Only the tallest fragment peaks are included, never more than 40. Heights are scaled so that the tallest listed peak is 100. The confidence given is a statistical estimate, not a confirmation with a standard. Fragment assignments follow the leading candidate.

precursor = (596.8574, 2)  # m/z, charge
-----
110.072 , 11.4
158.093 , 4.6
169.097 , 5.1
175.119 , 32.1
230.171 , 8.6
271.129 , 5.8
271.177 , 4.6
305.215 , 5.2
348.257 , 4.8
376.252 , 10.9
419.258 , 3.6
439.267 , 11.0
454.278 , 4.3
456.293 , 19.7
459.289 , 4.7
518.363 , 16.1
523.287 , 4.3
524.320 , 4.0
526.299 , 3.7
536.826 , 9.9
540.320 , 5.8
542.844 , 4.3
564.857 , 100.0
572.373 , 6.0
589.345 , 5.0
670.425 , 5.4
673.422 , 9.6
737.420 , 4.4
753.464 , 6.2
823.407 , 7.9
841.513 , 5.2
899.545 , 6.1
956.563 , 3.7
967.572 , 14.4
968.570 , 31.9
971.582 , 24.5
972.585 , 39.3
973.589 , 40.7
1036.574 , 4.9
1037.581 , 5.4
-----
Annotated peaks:
158.093: y1-NH3+
175.119: y1+
271.177: y2-NH3+
305.215: intact tag
348.257: a1+
376.252: b1+
439.267: y4-NH3+
456.293: y4+
459.289: b2-CH4SO+
523.287: b2+
540.320: y5-NH3+
564.857: parent-CH4SO++
572.373: b3-CH4SO+
670.425: y6+
673.422: b4-CH4SO+
737.420: b4+
753.464: y7-CH4SO+
841.513: b6-CH4SO+
Ranking:
#1 [TMTpro]-AM[Oxidation]ITPALR, probability 99%
Modifications: a TMTpro tag on the N-terminus and oxidation on M2
Molecular formula: C46[13C]7H94N12[15N]2O14S
Monoisotopic mass: 1191.6970 Da
Precursor error: +2.7 ppm
Bonds covered: 4 of 7
Precursor neutral mass: 1191.700 Da

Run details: Experimental condition: organism: Homo sapiens; influenza A virus; strain: A549; material: cells; fraction: F13. Digestion was done with trypsin. How were the ions fragmented? By HCD.